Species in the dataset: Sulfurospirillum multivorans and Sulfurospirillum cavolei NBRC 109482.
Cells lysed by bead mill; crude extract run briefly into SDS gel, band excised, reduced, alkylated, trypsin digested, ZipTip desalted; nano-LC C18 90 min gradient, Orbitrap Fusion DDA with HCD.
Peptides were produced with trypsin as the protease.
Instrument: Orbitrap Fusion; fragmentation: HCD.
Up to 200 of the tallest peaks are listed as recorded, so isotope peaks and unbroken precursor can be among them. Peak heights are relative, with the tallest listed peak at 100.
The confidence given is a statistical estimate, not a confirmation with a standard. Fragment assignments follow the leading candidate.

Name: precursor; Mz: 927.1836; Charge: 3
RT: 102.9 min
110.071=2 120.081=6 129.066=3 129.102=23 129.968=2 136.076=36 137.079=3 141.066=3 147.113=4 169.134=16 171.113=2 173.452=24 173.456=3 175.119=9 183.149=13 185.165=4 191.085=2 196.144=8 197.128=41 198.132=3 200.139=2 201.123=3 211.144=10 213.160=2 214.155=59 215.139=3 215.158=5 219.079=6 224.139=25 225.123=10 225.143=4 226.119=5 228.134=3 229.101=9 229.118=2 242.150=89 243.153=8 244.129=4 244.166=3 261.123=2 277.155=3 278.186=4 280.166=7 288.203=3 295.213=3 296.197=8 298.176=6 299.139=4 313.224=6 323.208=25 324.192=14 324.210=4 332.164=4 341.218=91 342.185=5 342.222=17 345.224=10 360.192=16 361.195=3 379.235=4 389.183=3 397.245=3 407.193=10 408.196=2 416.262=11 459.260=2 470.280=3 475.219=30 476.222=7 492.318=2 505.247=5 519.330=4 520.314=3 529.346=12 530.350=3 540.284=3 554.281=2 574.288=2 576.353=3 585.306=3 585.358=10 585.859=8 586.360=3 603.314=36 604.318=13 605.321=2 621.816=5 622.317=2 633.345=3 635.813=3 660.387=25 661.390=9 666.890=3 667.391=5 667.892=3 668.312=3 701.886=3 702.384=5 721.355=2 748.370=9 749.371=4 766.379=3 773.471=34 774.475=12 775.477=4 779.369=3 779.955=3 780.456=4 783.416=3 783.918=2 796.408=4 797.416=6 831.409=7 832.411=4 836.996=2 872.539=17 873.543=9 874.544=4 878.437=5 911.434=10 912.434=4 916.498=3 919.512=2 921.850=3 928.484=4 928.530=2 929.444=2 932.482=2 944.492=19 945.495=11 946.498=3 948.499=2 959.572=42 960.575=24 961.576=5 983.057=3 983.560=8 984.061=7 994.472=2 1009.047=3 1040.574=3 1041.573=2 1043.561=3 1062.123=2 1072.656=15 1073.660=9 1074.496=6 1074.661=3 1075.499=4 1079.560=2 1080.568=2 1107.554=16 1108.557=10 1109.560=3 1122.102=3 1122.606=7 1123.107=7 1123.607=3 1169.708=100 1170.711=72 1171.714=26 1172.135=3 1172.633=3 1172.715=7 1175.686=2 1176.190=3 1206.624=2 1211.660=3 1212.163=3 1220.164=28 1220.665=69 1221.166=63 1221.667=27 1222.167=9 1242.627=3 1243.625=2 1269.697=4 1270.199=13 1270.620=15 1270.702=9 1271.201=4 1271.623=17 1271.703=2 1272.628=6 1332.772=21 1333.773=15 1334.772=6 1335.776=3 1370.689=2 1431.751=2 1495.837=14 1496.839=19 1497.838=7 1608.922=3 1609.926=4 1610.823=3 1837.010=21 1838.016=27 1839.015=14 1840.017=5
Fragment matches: 175.119 y1, 288.203 y2, 345.224 y3, 416.262 y4, 529.346 y5, 660.387 y6, 773.471 y7, 872.539 y8, 959.572 y9, 1072.656 y10, 1169.708 y11, 585.358 y11(2+), 1332.772 y12, 666.890 y12(2+), 1495.837 y13, 1608.922 y14, 1837.010 y16, 983.057 y17(2+), 1122.102 y19(2+), 1220.164 y21(2+), 1269.697 y22(2+), 242.150 b2, 341.218 b3, 1040.574 b9, 1610.823 b13, 576.353 y11-18(2+), 1211.660 y21-17(2+), 224.139 b2-18, 225.123 b2-17, 323.208 b3-18, 324.192 b3-17, 519.330 b5-18, 520.314 b5-17, 797.416 b7-18, 214.155 a2, 313.224 a3, 129.066 int AG, 169.134 int VP-28, 171.113 int GI, 183.149 int PL-28, 185.165 int LV-28, 197.128 int VP, 201.123 int LS, 211.144 int PL, 213.160 int LV, 229.101 int PM, 244.129 int DK, 261.123 int YP, 277.155 int IY, 280.166 int PLS-18, 296.197 int VPV, 298.176 int PLS, 342.185 int PMI, 360.192 int PVY, 397.245 int PLSV, 407.193 int YDK, 408.196 int MIY, 459.260 int VPVY, 470.280 int KPMI, 475.219 int PVYD, 505.247 int PMIY, 603.314 int PVYDK, 668.312 int PMIYY, 136.076 imm(Y), 137.079 imm(Y) iso1, 198.132 int VP iso1, 215.158 a2 iso1, 225.143 b2-18 iso1, 243.153 b2 iso1, 324.210 b3-18 iso1, 342.222 b3 iso1, 361.195 int PVY iso1, 476.222 int PVYD iso1, 530.350 y5 iso1, 585.859 y11(2+) iso1, 586.360 y11(2+) iso2, 604.318 int PVYDK iso1, 605.321 int PVYDK iso2, 661.390 y6 iso1, 774.475 y7 iso1, 775.477 y7 iso2, 873.543 y8 iso1, 874.544 y8 iso2, 960.575 y9 iso1, 961.576 y9 iso2, 1041.573 b9 iso1, 1073.660 y10 iso1, 1074.661 y10 iso2, 1122.606 y19(2+) iso1, 1123.107 y19(2+) iso2, 1123.607 y19(2+) iso3, 1170.711 y11 iso1, 1171.714 y11 iso2, 1172.715 y11 iso3, 1212.163 y21-17(2+) iso1, 1220.665 y21(2+) iso1, 1221.166 y21(2+) iso2, 1221.667 y21(2+) iso3, 1333.773 y12 iso1, 1334.772 y12 iso2, 1335.776 y12 iso3, 1496.839 y13 iso1, 1497.838 y13 iso2, 1609.926 y14 iso1, 1838.016 y16 iso1, 1839.015 y16 iso2, 1840.017 y16 iso3
Rank 1: QLVPVYDKPMIYYPLSVLMLAGIR [secure, 99%]
Elemental formula: C132H211N29O32S2
Monoisotopic mass: 2778.5216 Da
Precursor mass error: +2.6 ppm
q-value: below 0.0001
Source protein: Glucose-1-phosphate thymidylyltransferase (rfbA2, A0AA86AQ93)
Location: 24-47
Protein's organism: Sulfurospirillum multivorans
Order taken from the database: Q1-L2, P4-V5, Y6-D7